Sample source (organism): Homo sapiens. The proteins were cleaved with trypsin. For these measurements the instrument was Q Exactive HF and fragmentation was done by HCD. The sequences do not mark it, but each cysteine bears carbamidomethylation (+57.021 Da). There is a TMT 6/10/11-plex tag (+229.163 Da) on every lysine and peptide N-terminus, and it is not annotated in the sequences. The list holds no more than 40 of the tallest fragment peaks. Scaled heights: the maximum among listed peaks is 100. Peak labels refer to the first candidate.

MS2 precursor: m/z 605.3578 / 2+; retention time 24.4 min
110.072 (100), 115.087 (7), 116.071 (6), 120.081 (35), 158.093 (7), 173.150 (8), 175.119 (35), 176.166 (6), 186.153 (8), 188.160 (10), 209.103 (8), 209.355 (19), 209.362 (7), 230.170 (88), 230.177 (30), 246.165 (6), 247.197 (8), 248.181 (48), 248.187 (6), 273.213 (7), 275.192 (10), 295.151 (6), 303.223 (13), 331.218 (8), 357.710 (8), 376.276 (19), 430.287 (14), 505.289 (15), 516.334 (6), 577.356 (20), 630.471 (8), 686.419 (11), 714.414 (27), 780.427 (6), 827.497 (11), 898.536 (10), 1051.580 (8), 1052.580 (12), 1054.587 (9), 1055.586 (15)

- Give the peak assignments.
  175.119 is y1 | 780.427 is y6 | 331.218 is b1 | 430.287 is b2 | 577.356 is b3 | 714.414 is b4 | 357.710 is b4 2+ | 827.497 is b5 | 898.536 is b6 | 158.093 is y1-NH3 | 295.151 is y2-NH3 | 303.223 is a1 | 686.419 is a4 | 209.103 is int. AH | 110.072 is Imm-H | 120.081 is Imm-F | 230.170 is intact tag

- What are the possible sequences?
  TVFHLAHR
Conf.: 0.99

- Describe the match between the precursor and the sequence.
  The theoretical value, m/z 605.3563, yields a relative error of +2.4 ppm.

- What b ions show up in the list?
  b1, b2, b3, b4, b5 and b6.